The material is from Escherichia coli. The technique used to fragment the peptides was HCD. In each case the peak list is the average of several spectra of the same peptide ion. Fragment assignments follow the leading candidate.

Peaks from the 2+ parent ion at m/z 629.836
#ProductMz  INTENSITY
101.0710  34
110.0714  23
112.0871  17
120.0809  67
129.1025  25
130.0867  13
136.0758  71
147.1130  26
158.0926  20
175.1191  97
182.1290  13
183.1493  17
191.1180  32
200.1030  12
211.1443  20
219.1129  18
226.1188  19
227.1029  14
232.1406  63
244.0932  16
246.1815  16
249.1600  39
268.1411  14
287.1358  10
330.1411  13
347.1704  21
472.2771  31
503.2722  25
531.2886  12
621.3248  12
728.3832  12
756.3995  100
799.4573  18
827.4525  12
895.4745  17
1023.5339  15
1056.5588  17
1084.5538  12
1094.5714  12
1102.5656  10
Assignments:
  175.12 y1 +R
  531.29 y4 +VQE
  756.40 y6 +PQ
  219.11 b2 +FA
  347.17 b3 +Q
  503.27 b4 +R
  728.38 b6 +PQ
  827.45 b7 +V
  1084.55 b9 +QE
  158.09 y1-NH3
  287.14 y2-NH3
  895.47 y7-NH3
  1023.53 y8-NH3
  1094.57 y9-NH3
  330.14 b3-NH3
  191.12 a2
  799.46 a7
  1056.56 a9
  621.32 precursor-NH3++
  200.10 int AQ
  226.12 int PQ
  101.07 immonium Q
  112.09 immonium R-NH3
  120.08 immonium F
Interpretation: FAQRPQVQER
Posterior probability: 99%
Alternative assignments: none found
Modified residues: none | Backbone bonds with an ion: 6 of 9 | Stretches of unproven order: F1-A2, P5-Q6, Q8-E9